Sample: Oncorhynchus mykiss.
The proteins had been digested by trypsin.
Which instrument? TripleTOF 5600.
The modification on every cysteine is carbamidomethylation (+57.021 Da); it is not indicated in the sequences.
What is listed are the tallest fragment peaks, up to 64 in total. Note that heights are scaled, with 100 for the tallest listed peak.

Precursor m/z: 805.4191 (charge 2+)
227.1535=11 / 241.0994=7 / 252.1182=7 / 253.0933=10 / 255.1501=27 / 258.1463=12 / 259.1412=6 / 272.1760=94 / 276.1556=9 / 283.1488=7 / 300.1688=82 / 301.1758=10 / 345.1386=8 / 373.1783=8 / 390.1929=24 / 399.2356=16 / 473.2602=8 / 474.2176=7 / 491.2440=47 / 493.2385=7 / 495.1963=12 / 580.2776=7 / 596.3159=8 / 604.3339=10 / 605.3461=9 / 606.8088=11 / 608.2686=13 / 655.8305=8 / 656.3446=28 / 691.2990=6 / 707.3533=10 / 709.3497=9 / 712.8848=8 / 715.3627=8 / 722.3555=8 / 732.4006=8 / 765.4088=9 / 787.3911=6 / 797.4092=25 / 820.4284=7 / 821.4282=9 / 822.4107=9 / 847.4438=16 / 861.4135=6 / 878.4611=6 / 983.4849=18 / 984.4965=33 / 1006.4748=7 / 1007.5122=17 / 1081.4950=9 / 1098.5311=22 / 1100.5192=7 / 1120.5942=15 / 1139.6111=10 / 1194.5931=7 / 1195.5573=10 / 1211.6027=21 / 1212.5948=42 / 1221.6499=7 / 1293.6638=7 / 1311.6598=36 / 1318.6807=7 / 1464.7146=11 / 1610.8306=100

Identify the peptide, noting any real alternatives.
  WLVLDHNQITNEK | confident

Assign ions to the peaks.
y(2) 276.1556 | y(3) 390.1929 | y(4) 491.2440 | y(5) 604.3339 | y(6) 732.4006 | y(8) 983.4849 | y(9) 1098.5311 | y(10) 1211.6027 | y(11)++ 655.8305 | b(2) 300.1688 | b(3) 399.2356 | b(7) 878.4611 | y(2)-H2O 258.1463 | y(3)-NH3 373.1783 | y(4)-NH3 474.2176 | y(6)-NH3 715.3627 | y(9)-NH3 1081.4950 | y(10)-NH3 1194.5931 | y(11)-NH3 1293.6638 | b(7)-NH3 861.4135 | a(2) 272.1760 | int. DH 253.0933 | int. TNE 345.1386 | int. DHNQ 495.1963

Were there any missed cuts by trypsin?
No, none.

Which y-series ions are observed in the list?
y2, y3, y4, y5, y6, y8, y9, y10 and y11.

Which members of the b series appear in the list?
b2, b3 and b7.